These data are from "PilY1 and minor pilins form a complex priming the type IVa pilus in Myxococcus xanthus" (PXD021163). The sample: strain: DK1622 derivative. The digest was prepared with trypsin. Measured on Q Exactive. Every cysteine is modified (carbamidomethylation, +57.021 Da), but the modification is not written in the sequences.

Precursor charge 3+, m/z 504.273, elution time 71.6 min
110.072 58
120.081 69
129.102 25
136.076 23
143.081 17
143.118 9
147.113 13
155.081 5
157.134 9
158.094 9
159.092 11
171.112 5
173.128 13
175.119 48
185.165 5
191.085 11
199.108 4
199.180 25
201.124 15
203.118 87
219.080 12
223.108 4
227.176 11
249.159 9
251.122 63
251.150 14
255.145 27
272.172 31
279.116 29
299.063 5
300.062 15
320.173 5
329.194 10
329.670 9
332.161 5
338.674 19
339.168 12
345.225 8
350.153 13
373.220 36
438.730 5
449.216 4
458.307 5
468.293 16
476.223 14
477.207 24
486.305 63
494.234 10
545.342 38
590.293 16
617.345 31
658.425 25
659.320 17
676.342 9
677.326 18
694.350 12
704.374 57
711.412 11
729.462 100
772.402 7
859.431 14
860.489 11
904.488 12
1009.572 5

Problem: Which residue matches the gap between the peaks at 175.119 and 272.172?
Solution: The observed gap, 97.053, agrees with the residue mass of proline (P), 97.053.

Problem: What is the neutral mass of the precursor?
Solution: Take the m/z, subtract 1.00728, multiply what remains by 3, and you get 1509.797 Da.

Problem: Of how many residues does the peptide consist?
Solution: Number of residues: 13.

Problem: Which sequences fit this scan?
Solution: QDIHLSISMLTPR - very strong, 99%

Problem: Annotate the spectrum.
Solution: 110.072 imm. H | 158.094 y1-NH3 | 175.119 y1 | 255.145 y2-NH3 | 272.172 y2 | 338.674 b6-H2O^2 | 339.168 b3-H2O | 373.220 y3 | 438.730 b8-H2O^2 | 468.293 y4-H2O | 476.223 b4-H2O | 477.207 b4-NH3 | 486.305 y4 | 494.234 b4 | 590.293 b5-NH3 | 617.345 y5 | 676.342 b6-H2O | 677.326 b6-NH3 | 694.350 b6 | 704.374 y6 | 904.488 y8

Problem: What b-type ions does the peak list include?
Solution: b4 and b6.

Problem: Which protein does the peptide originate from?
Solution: Sulfatase family protein (MXAN_1040, Q1DDH2), residues 575 to 587.

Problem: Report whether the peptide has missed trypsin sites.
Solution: None present.